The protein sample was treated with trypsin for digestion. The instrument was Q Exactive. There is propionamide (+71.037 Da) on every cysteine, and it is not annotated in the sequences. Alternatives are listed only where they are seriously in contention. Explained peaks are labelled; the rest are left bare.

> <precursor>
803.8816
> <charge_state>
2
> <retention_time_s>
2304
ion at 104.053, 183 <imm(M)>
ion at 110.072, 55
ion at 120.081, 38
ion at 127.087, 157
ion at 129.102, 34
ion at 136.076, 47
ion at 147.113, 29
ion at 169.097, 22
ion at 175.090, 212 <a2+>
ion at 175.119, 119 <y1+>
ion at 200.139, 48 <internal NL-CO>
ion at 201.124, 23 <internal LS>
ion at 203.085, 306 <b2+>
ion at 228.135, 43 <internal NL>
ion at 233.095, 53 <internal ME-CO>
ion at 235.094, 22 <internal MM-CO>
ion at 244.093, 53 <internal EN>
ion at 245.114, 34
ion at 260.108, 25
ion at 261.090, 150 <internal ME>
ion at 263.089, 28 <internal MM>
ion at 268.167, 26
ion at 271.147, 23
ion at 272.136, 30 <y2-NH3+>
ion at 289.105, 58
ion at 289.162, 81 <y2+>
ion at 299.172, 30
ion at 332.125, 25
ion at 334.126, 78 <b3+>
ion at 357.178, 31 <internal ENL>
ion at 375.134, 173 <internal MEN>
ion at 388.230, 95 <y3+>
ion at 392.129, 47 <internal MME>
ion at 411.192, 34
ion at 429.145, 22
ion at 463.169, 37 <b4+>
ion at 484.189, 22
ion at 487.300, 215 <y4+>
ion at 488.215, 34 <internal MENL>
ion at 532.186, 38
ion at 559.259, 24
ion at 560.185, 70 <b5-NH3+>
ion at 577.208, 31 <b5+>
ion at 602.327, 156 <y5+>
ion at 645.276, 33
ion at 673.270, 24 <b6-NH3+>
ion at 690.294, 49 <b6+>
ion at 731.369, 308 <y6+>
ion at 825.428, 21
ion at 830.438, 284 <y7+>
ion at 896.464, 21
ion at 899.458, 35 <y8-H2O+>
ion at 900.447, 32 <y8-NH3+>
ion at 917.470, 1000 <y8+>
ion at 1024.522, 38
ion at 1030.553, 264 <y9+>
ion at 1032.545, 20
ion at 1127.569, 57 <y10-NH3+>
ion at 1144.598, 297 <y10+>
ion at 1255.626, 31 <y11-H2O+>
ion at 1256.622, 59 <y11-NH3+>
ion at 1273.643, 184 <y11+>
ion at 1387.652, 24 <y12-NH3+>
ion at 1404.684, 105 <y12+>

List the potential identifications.
AMMENLSVEDVVNR - 0.99

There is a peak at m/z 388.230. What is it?
m/z 388.230 corresponds to y3+, i.e. the last 3 residues (VNR), charge 1+.

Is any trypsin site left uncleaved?
The peptide contains none.

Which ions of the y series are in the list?
y1, y2, y3, y4, y5, y6, y7, y8, y9, y10, y11 and y12.